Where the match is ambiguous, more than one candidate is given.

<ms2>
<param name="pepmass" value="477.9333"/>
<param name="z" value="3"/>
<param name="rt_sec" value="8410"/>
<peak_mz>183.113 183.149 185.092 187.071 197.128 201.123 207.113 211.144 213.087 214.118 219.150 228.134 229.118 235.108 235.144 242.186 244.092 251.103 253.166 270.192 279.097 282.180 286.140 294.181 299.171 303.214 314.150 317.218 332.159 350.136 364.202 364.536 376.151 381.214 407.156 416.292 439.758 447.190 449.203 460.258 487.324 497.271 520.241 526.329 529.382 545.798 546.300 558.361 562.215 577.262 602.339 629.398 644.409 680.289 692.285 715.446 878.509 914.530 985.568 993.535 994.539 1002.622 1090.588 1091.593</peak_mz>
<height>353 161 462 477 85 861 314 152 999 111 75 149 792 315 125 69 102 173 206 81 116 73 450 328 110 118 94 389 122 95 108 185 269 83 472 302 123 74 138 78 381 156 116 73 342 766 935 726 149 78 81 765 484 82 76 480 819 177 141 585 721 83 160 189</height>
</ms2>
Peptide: LDLPDYADILKR (firm, 99%)
Modified residues: none | Chemical formula: C65H106N16O20 | Monoisotopic mass: 1430.7769 Da | Intensity explained: 45% | Bond coverage: 8 of 11 | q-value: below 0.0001 | From protein: Glycosyl transferase, group 1 family protein (CT0839, Q8KE51) | Location: 122-133 | Taxon: Chlorobaculum tepidum | Observed mass: 1430.778 Da | Residues whose order the peaks leave open: L1-D2, K11-R12
Labelled peaks: {"303.214": "y2", "529.382": "y4", "644.409": "y5", "715.446": "y6", "878.509": "y7", "439.758": "y7++", "993.535": "y8", "497.271": "y8++", "1090.588": "y9", "545.798": "y9++", "364.202": "y9+++", "602.339": "y10++", "229.118": "b2", "201.123": "a2", "350.136": "internal DYA", "376.151": "internal PDY", "447.190": "internal PDYA", "562.215": "internal PDYAD", "546.300": "y9++ isotope", "994.539": "y8 isotope", "1091.593": "y9 isotope"}

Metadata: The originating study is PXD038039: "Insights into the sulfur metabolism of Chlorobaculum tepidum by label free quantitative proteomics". The biological material was derived from Chlorobaculum tepidum TLS. Sample details: material: whole cell lysate; time: 40 hours post incubation. The peptides come from proteins digested with trypsin. Fragmentation was carried out by HCD.